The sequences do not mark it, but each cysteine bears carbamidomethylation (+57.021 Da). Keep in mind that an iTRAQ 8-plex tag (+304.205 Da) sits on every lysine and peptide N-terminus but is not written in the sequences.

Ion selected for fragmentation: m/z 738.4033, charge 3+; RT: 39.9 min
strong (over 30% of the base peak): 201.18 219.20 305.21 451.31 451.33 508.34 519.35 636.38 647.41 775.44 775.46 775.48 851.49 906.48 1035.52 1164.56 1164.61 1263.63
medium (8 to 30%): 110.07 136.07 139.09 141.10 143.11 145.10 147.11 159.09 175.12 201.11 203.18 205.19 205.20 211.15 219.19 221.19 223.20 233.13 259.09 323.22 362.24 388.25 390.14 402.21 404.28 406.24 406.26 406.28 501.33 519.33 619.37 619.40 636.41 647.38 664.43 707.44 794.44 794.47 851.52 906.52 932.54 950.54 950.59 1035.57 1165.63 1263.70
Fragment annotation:
- y1, 451.31
- y2, 508.34
- y3, 636.41
- y4, 707.44
- y5, 794.47
- y6, 851.49
- b1, 406.26
- b2, 519.35
- b3, 647.41
- b4, 775.46
- b5, 906.52
- b7, 1164.61
- b8, 1263.63
- y3-NH3, 619.37
- y7-H2O, 932.54
- b2-H2O, 501.33
- a3, 619.40
- tag ion, 305.21
Possible peptides:
- TLQQMEEVVGSAQGK - confident
Mods: only the fixed ones
Formula: C80[13C]14H161N25[15N]2O31S
Calculated monoisotopic mass: 2212.1983 Da
Backbone bonds with an ion: 13 of 14
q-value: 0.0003
Protein match: Tetratricopeptide repeat protein 5 OB fold domain-containing protein (TTC5, A0ABI7ZH30)
Position in protein: 75-89
Neutral mass: 2212.188 Da

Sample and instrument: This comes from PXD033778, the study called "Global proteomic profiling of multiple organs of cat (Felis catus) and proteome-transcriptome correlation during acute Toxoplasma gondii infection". Species sampled: Felis catus. Recorded for this sample: time: 7 days post-infection. Proteolysis was carried out with trypsin. Instrument for these spectra: TripleTOF 5600.